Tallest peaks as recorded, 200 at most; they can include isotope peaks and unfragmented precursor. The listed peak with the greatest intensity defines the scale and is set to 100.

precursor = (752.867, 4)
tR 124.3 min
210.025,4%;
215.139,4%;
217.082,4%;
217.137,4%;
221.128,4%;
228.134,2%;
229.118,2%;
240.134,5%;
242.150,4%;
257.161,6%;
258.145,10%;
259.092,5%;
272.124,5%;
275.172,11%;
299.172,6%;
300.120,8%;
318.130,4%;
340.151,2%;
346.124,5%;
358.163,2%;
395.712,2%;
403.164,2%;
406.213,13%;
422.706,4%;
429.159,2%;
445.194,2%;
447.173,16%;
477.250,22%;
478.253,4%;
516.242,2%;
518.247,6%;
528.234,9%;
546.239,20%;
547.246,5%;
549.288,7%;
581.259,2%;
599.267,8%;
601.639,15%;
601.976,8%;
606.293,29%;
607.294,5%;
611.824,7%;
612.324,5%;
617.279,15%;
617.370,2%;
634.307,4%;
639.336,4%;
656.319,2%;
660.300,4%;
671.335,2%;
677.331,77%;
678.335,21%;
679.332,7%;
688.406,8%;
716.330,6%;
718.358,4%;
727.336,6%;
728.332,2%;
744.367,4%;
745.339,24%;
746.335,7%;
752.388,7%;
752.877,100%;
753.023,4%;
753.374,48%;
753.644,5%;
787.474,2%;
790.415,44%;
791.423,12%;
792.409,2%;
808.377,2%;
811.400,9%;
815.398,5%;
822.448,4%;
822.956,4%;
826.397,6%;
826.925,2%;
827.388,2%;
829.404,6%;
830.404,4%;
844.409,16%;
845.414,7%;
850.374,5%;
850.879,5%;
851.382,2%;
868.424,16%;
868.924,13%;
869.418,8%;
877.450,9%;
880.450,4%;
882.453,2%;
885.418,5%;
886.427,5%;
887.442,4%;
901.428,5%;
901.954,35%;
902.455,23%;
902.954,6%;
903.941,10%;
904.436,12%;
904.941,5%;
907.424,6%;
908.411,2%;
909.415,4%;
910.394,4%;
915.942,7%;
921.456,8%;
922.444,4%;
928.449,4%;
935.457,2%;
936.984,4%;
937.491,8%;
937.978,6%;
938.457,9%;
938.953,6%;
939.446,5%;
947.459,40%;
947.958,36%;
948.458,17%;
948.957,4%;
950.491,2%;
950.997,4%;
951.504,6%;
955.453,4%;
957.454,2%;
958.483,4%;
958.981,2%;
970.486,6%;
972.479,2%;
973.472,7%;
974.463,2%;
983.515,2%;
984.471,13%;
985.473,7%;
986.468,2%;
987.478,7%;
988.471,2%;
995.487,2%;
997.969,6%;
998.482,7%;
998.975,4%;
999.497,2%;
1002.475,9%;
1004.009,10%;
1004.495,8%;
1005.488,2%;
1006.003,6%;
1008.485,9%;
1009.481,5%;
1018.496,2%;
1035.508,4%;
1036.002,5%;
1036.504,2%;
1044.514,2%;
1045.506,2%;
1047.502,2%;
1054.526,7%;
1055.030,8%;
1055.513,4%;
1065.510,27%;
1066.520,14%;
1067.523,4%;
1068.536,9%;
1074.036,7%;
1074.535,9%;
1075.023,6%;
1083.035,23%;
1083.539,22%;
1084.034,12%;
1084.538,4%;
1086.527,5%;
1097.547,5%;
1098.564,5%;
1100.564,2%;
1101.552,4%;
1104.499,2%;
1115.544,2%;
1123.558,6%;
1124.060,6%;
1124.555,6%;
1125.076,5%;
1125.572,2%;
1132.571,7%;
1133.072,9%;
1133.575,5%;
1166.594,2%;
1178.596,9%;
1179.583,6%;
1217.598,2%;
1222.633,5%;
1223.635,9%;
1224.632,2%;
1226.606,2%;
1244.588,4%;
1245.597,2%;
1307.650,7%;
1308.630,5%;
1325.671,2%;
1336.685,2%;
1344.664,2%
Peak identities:
y2 +QK	275.172
y3 +M	406.213
y4 +A	477.250
y5 +E	606.293
y6 +A	677.331
y7 +I	790.415
y7 2+	395.712
y8 +M	921.456
y9 +S	1008.485
y10 +G	1065.510
y11 +I	1178.596
y15 2+	811.400
y16 2+ +N	868.424
y17 2+ +A	903.941
y18 2+ +S	947.459
y19 2+ +I	1004.009
y20 2+ +T	1054.526
y21 2+ +G	1083.035
y22 2+ +V	1132.571
b3 +TSE	318.130
b4 +E	447.173
b5 +V	546.239
b6 +A	617.279
b7 +Q	745.339
b8 +V	844.409
b9 +G	901.428
b10 +T	1002.475
b18 2+	915.942
b19 2+ +I	972.479
b21 2+ +GS	1044.514
y2-H2O	257.161
y2-NH3	258.145
y6-NH3	660.300
y10-H2O	1047.502
y18-H2O 2+	938.457
y19-NH3 2+	995.487
y21-H2O 2+	1074.036
y22-H2O 2+	1123.558
b3-H2O	300.120
b4-H2O	429.159
b5-H2O	528.234
b6-H2O	599.267
b8-H2O	826.397
b8-NH3	827.388
b10-H2O	984.471
b11-H2O	1097.547
b18-NH3 2+	907.424
b21-H2O 2+	1035.508
a5	518.247
TI internal	215.139
SE internal	217.082
QV internal	228.134
EV internal	229.118
EE internal	259.092
AEA internal	272.124
VAQ internal	299.172
EEV-H2O internal	340.151
SEE internal	346.124
EEV internal	358.163
AEAM internal	403.164
SEEV internal	445.194
y4 M+1	478.253
b5 M+1	547.246
y5 M+1	607.294
y6 M+1	678.335
y6 M+2	679.332
y7 M+1	791.423
b8 M+1	845.414
y16 2+ M+1	868.924
y17 2+ M+1	904.436
y17 2+ M+2	904.941
y18-H2O 2+ M+1	938.953
y18-H2O 2+ M+2	939.446
y18 2+ M+1	947.958
y18 2+ M+2	948.458
y18 2+ M+3	948.957
b10-H2O M+1	985.473
y9 M+1	1009.481
b21-H2O 2+ M+1	1036.002
b21-H2O 2+ M+2	1036.504
y20 2+ M+1	1055.030
y10 M+1	1066.520
y10 M+2	1067.523
y21-H2O 2+ M+1	1074.535
y21 2+ M+1	1083.539
y21 2+ M+2	1084.034
y21 2+ M+3	1084.538
y22-H2O 2+ M+1	1124.060
y22-H2O 2+ M+2	1124.555
y22 2+ M+1	1133.072
y22 2+ M+2	1133.575
Proposed peptide: TSEEVAQVGTISANGEKEIGSMIAEAMQK - 0.99
Mods: none; Formula: C124H210N34O48S2; Explained intensity: 58%; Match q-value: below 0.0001; Neutral mass: 3007.439 Da

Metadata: Cleavage enzyme: trypsin. Instrument = Q Exactive.